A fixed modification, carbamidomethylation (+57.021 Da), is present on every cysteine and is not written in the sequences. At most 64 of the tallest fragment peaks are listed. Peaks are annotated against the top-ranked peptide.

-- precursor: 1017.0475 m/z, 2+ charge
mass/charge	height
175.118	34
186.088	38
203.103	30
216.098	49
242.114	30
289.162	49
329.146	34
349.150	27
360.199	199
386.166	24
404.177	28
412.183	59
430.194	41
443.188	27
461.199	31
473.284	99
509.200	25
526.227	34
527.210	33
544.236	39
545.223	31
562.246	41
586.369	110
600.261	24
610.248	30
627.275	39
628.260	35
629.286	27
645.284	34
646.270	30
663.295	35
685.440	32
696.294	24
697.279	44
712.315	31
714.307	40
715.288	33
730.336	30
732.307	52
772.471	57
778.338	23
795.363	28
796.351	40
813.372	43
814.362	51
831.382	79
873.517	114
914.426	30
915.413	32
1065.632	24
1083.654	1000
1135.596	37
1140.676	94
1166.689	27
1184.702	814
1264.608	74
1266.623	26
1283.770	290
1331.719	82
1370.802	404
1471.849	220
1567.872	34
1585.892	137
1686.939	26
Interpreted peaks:
y(1) 175.12
y(2) 289.16
y(3) 360.20
y(4) 473.28
y(5) 586.37
y(6) 685.44
y(7) 772.47
y(8) 873.52
y(10) 1083.65
y(11) 1184.70
y(12) 1283.77
y(13) 1370.80
y(14) 1471.85
y(15) 1585.89
y(16) 1686.94
b(2) 203.10
b(6) 562.25
b(7) 663.30
y(11)-H2O 1166.69
y(15)-H2O 1567.87
b(3)-H2O 242.11
b(4)-H2O 329.15
b(5)-H2O 430.19
b(6)-H2O 544.24
b(6)-NH3 545.22
b(7)-H2O 645.28
b(7)-NH3 646.27
b(9)-H2O 831.38
int. AN 186.09
int. TN 216.10
int. STNT 404.18
Interpretation: TTGSTNTSVTPITSVLIANR
P(correct): 99%
Other contenders: none found
Precursor error: +0.2 ppm
Share of listed intensity explained: 77%
Backbone bonds with an ion: 16 of 19
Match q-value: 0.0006
Protein match: Uncharacterized protein (SMACR_01282, A0A8S8ZXI4)
Residues: 42-61
Organism: Sordaria macrospora
Precursor neutral mass: 2032.080 Da

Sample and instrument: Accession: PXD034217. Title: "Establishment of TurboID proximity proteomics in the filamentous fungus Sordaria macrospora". Taxon: Sordaria macrospora. Sample conditions: material: mycelium; medium: Sordaria Westergaard's medium with 50 nM biotin and 40 mg/L arginine; time: 4 days growth; treatment: biotin boost 10 µM, 30 min; extract: biotin affinity purification (Strep-Tactin). Proteins were cut into peptides with trypsin. Acquired on Q Exactive HF. Charge deconvolution was applied to those fragments whose charge was readable.